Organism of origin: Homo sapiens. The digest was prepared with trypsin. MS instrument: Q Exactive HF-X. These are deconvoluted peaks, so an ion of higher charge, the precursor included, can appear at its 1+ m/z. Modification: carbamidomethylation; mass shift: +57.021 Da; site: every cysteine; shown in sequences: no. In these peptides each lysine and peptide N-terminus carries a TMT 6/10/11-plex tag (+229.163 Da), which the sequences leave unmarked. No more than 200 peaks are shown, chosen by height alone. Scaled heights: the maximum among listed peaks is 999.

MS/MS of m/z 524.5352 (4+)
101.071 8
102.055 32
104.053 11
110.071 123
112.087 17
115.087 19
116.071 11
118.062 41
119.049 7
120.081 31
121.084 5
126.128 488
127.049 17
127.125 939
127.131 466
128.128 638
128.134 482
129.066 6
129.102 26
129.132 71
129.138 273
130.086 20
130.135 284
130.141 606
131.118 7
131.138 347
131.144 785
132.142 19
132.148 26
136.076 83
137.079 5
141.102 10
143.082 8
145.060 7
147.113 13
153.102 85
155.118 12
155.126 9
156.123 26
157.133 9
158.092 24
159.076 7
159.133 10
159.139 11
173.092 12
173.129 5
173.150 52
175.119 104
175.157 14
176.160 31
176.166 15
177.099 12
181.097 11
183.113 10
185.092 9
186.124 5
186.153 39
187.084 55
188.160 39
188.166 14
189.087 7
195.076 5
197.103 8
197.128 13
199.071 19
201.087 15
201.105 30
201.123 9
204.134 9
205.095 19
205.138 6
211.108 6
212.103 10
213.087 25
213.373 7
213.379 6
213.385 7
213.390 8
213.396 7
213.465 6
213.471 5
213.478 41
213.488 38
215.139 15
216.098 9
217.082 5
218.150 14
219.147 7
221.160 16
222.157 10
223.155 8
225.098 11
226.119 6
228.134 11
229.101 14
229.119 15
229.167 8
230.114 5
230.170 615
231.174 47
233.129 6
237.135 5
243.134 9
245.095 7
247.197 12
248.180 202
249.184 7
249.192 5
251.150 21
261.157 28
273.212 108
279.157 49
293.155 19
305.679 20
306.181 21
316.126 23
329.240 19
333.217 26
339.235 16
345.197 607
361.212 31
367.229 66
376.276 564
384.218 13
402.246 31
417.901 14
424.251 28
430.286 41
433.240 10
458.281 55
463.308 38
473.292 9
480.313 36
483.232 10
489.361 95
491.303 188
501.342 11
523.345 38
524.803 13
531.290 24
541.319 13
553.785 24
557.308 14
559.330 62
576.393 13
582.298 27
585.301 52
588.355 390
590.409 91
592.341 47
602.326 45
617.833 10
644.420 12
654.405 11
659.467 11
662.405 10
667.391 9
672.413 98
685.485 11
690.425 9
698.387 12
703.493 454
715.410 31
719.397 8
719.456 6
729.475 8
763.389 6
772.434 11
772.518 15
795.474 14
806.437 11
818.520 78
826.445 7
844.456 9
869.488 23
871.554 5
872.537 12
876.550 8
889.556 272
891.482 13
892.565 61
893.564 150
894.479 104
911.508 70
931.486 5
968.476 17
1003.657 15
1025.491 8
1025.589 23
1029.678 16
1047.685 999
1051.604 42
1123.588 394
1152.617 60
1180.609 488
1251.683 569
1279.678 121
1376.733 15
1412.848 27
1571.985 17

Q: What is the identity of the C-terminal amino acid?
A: That is lysine (K).

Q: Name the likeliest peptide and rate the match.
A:
* MSHLGRPDGVPMPDK	secure, 99%

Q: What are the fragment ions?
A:
376.28: y1
491.30: y2
588.36: y3
719.40: y4
361.21: b1
585.30: b3
293.16: b3(2+)
698.39: b4
911.51: b6
1123.59: b8
1180.61: b9
1279.68: b10
1376.73: b11
473.29: y2-H2O
894.48: b6-NH3
553.79: b8-NH3(2+)
582.30: b9-NH3(2+)
333.22: a1
557.31: a3
1152.62: a9
1251.68: a10
104.05: imm M
110.07: imm H
112.09: imm R-NH3
230.17: cleaved tag
126.13: tag reporter
127.13: tag reporter
127.13: tag reporter
128.13: tag reporter
128.13: tag reporter
129.13: tag reporter
129.14: tag reporter
130.14: tag reporter
130.14: tag reporter
131.14: tag reporter
131.14: tag reporter
132.14: tag reporter+i
132.15: tag reporter+i
231.17: cleaved tag+i

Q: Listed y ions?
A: y1, y2, y3 and y4.

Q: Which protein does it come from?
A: Phosphoglycerate kinase 1 (PGK1, P00558), residues 61 to 75 (not unique: other genes encoding it, 1).

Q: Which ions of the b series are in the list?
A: b1, b3, b4, b6, b8, b9, b10 and b11.

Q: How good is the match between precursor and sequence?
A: The calculated m/z comes out at 524.5353, for an error of -0.1 ppm.